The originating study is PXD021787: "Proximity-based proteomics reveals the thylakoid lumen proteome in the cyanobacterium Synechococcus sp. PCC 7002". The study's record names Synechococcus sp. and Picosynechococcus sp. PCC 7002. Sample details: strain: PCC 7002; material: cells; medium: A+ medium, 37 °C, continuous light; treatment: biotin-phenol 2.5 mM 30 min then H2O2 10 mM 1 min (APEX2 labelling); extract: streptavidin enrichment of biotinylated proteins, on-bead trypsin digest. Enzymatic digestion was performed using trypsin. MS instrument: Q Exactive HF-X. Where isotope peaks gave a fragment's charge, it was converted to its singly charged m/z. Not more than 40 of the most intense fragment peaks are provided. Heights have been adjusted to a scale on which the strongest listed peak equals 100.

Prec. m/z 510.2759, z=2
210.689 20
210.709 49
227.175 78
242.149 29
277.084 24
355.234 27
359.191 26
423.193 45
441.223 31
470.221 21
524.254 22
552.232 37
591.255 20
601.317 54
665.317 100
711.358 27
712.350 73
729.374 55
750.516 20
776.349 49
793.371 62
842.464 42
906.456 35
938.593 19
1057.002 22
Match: LIQLEM(ox)EK
Certainty: uncertain
Also possible: ILQLEM(ox)EK, uncertain
Observed mass: 1018.537 Da
Assignments (best match):
- 227.175: b2
- 242.149: internal-IQ
- 277.084: internal-EM(ox)
- 355.234: b3
- 359.191: y3-CH4SO
- 423.193: y3
- 552.232: y4
- 601.317: y5-CH4SO
- 665.317: y5
- 729.374: y6-CH4SO
- 776.349: y6-NH3
- 793.371: y6
- 842.464: y7-CH4SO
- 906.456: y7